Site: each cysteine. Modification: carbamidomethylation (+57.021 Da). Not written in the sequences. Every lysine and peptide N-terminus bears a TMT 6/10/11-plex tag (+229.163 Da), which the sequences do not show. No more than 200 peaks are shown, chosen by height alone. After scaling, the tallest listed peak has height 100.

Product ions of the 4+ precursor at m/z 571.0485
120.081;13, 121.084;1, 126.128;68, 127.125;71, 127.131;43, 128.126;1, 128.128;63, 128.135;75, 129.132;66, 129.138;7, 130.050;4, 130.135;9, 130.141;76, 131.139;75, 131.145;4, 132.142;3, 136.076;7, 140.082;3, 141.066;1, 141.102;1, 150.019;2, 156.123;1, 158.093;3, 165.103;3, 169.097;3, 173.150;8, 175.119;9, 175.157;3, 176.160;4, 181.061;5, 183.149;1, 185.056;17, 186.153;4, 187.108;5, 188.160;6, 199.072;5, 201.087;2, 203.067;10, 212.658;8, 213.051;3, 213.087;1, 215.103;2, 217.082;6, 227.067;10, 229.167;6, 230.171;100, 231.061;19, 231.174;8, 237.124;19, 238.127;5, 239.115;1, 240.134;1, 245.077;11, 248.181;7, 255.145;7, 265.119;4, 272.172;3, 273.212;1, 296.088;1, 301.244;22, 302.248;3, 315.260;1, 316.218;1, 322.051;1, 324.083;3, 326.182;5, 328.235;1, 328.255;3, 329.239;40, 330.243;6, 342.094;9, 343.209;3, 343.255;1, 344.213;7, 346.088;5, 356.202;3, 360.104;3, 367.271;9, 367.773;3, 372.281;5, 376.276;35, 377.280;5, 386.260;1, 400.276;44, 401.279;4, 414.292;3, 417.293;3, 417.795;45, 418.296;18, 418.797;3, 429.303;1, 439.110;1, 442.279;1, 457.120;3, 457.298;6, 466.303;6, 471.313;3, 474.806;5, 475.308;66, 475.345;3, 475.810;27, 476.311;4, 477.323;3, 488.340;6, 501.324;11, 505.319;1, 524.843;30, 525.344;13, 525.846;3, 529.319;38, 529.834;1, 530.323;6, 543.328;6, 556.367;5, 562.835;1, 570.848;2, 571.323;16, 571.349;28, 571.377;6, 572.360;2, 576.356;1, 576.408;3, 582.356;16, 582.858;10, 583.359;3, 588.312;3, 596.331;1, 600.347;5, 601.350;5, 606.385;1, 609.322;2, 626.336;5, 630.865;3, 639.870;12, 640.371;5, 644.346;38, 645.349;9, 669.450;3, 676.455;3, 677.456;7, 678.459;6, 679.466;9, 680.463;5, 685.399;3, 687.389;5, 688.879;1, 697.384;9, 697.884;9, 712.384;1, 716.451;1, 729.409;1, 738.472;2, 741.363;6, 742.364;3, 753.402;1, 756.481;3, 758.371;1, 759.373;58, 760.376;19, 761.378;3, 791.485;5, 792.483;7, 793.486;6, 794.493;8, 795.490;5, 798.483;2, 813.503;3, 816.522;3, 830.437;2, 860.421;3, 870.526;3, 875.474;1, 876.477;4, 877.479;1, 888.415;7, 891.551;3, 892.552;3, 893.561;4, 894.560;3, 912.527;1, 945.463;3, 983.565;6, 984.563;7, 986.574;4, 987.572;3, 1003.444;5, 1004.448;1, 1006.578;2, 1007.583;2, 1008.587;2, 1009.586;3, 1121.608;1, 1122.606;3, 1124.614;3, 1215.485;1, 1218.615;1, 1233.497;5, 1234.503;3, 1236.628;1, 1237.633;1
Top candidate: VAEDDEDDDVDTKK
Confidence: 99%
Modified residues: only the fixed ones | Explained intensity: 74% | Bond coverage: 13 of 13 | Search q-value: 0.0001 | Residues whose order the peaks leave open: none
Identified fragments:
- 376.276: y1
- 367.271: y2(2+)
- 417.795: y3(2+)
- 475.308: y4(2+)
- 524.843: y5(2+)
- 582.356: y6(2+)
- 639.870: y7(2+)
- 697.384: y8(2+)
- 329.239: b1
- 400.276: b2
- 529.319: b3
- 644.346: b4
- 759.373: b5
- 888.415: b6
- 1003.444: b7
- 1233.497: b9
- 466.303: y4-H2O(2+)
- 630.865: y7-H2O(2+)
- 626.336: b4-H2O
- 741.363: b5-H2O
- 1215.485: b9-H2O
- 301.244: a1
- 372.281: a2
- 501.324: a3
- 860.421: a6
- 187.108: internal DV-CO
- 199.072: internal DT-H2O
- 201.087: internal AE
- 203.067: internal DD-CO
- 215.103: internal DV
- 217.082: internal DT
- 227.067: internal ED-H2O
- 231.061: internal DD
- 245.077: internal ED
- 342.094: internal EDD-H2O
- 346.088: internal DDD
- 360.104: internal EDD
- 230.171: tag ion
- 126.128: reporter
- 127.125: reporter
- 127.131: reporter
- 128.126: reporter
- 128.128: reporter
- 128.135: reporter
- 129.132: reporter
- 129.138: reporter
- 130.135: reporter
- 130.141: reporter
- 131.139: reporter
- 131.145: reporter
- 132.142: reporter M+1
- 231.174: tag ion M+1
- 302.248: a1 M+1
- 330.243: b1 M+1
- 367.773: y2(2+) M+1
- 377.280: y1 M+1
- 401.279: b2 M+1
- 418.296: y3(2+) M+1
- 418.797: y3(2+) M+2
- 475.810: y4(2+) M+1
- 476.311: y4(2+) M+2
- 525.344: y5(2+) M+1
- 525.846: y5(2+) M+2
- 530.323: b3 M+1
- 582.858: y6(2+) M+1
- 583.359: y6(2+) M+2
- 640.371: y7(2+) M+1
- 645.349: b4 M+1
- 697.884: y8(2+) M+1
- 742.364: b5-H2O M+1
- 760.376: b5 M+1
- 761.378: b5 M+2
- 1004.448: b7 M+1
- 1234.503: b9 M+1

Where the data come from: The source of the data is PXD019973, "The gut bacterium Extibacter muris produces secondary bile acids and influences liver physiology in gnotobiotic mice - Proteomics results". Derived from Mus musculus. Liver lysed in urea/CHAPS buffer, desalted, TMT-10-plex labelled; nano-UPLC (C18, 150 min gradient) on Q Exactive HF; search against mouse UniProt in ProteomeDiscoverer 2.2. Sample conditions: material: liver. Peptides were produced with trypsin as the protease. Instrument of acquisition: Q Exactive HF.